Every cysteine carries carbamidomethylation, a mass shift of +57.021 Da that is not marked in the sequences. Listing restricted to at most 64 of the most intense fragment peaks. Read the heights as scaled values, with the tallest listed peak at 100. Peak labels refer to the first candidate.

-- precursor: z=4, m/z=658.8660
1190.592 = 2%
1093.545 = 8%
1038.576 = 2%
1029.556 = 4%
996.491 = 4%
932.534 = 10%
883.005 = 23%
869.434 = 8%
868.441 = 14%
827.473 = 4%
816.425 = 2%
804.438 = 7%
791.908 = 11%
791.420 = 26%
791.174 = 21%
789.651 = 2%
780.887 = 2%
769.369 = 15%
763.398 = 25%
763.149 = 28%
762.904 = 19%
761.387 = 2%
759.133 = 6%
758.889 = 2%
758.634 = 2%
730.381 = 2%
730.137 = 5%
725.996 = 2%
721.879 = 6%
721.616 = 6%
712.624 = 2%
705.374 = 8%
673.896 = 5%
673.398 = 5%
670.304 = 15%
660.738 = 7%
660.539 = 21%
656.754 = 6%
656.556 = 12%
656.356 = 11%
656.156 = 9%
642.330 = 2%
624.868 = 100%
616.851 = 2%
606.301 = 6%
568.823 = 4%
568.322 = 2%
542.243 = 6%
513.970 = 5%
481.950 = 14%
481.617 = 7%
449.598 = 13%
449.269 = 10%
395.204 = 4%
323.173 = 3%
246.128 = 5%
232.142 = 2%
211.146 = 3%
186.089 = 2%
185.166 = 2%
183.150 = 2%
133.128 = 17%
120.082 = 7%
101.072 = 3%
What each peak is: 101.072 [Q immonium] | 183.150 [a2] | 211.146 [b2] | 232.142 [y2] | 323.173 [int(PPQ)] | 395.204 [y3] | 449.269 [b14+++] | 481.617 [b15+++] | 513.970 [b16+++] | 542.243 [y4] | 606.301 [y5-CH4SO] | 624.868 [b13++] | 670.304 [y5] | 673.398 [b14++] | 673.896 [b14++ M+1] | 705.374 [y6-CH4SO] | 761.387 [y14-NH3++] | 769.369 [y6] | 804.438 [y7-CH4SO] | 868.441 [y7] | 883.005 [b18++] | 932.534 [b19++] | 996.491 [y8] | 1029.556 [y9-CH4SO] | 1093.545 [y9] | 1190.592 [y10]
Call: LPPGRKPPGPPPGPPPPQVVQM(ox)YGR (0.99)
Calculated monoisotopic mass: 2631.4108 Da | Matched intensity: 46% | From protein: WW domain-binding protein 11 (WBP11, Q9Y2W2) | Location: 193-217 | Species: Homo sapiens | Order not shown by the fragments: L1-P2, P3-G13, G24-R25

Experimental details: Sample from Homo sapiens. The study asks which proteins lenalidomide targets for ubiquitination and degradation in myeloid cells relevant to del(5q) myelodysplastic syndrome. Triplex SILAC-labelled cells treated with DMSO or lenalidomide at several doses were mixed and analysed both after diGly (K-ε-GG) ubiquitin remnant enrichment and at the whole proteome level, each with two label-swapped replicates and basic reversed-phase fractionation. Conditions of this sample: extract: whole proteome; method: triplex SILAC (light/medium/heavy), basic reversed-phase fractionation, Q Exactive; silac mix: light DMSO, medium lenalidomide 1 uM, heavy lenalidomide 10 uM; fraction: 24. The proteins had been digested by trypsin. Ion dissociation was performed by HCD.